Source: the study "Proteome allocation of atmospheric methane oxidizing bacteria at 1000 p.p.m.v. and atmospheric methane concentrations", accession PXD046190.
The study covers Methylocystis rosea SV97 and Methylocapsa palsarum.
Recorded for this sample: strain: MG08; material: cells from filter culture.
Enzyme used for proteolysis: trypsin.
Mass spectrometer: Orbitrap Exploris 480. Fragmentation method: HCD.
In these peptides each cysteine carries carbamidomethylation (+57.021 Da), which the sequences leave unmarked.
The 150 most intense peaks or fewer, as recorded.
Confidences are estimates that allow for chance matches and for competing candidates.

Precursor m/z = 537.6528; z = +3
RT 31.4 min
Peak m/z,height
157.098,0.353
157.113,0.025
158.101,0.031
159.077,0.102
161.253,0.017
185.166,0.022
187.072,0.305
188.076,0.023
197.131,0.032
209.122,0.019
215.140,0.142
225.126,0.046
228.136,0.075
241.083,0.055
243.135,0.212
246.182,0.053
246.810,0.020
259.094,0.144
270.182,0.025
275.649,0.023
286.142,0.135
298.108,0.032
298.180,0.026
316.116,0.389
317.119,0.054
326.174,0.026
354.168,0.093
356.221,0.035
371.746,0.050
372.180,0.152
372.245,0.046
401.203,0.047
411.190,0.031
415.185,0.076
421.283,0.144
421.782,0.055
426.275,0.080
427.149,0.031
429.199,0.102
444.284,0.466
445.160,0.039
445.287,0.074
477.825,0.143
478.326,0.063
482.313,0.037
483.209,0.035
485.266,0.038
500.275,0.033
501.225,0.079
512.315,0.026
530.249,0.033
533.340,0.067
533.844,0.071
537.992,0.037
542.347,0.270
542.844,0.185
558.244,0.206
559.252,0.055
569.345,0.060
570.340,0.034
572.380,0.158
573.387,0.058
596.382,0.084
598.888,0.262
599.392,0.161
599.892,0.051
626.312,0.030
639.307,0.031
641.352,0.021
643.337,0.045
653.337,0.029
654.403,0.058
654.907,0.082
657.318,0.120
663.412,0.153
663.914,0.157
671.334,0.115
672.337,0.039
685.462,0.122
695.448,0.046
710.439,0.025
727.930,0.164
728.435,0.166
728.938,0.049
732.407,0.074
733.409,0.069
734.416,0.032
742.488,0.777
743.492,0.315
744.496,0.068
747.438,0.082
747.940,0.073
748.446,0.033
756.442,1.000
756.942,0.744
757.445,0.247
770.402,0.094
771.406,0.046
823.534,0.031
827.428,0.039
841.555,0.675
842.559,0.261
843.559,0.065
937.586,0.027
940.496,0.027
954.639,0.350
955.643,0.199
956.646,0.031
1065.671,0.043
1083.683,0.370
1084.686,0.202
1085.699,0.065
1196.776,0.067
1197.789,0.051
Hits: {"VGEEIEIVGLKPTVK": "99%"}
Formula: C73H127N17O23 | Calculated mass: 1609.9291 Da | Explained intensity: 88% | Bond coverage: 12 of 14 | Residues the ladder does not order: P12-T13, V14-K15
Fragment assignments:
157.098	b2
158.101	b2 iso1
159.077	internal-GE-CO
187.072	internal-GE
188.076	internal-GE iso1
215.140	internal-EI-CO
225.126	internal-EI-H2O
241.083	internal-EE-H2O
243.135	internal-EI
246.182	y2
259.094	internal-EE
270.182	internal-IVG
286.142	b3
298.108	internal-GEE-H2O
298.180	internal-PTV
316.116	internal-GEE
317.119	internal-GEE iso1
354.168	internal-EEI-H2O
356.221	internal-IEI
371.746	y7 2+
372.180	internal-EEI
372.245	y7 2+ iso1
415.185	b4
421.283	y8 2+
421.782	y8 2+ iso1
426.275	y4-H2O
429.199	internal-GEEI
444.284	y4
445.287	y4 iso1
477.825	y9 2+
478.326	y9 2+ iso1
485.266	internal-EIEI
501.225	internal-EEIE
533.340	y10-H2O 2+
533.844	y10-H2O 2+ iso1
542.347	y10 2+
542.844	y10 2+ iso1
572.380	y5
573.387	y5 iso1
598.888	y11 2+
599.392	y11 2+ iso1
599.892	y11 2+ iso2
639.307	b6-H2O
654.403	y12-H2O 2+
654.907	y12-NH3 2+
657.318	b6
663.412	y12 2+
663.914	y12 2+ iso1
685.462	y6
727.930	y13 2+
728.435	y13 2+ iso1
728.938	y13 2+ iso2
742.488	y7
743.492	y7 iso1
744.496	y7 iso2
747.438	y14-H2O 2+
747.940	y14-H2O 2+ iso1
748.446	y14-H2O 2+ iso2
756.442	y14 2+
756.942	y14 2+ iso1
757.445	y14 2+ iso2
770.402	b7
771.406	b7 iso1
823.534	y8-H2O
841.555	y8
842.559	y8 iso1
843.559	y8 iso2
954.639	y9
955.643	y9 iso1
956.646	y9 iso2
1065.671	y10-H2O
1083.683	y10
1084.686	y10 iso1
1085.699	y10 iso2
1196.776	y11
1197.789	y11 iso1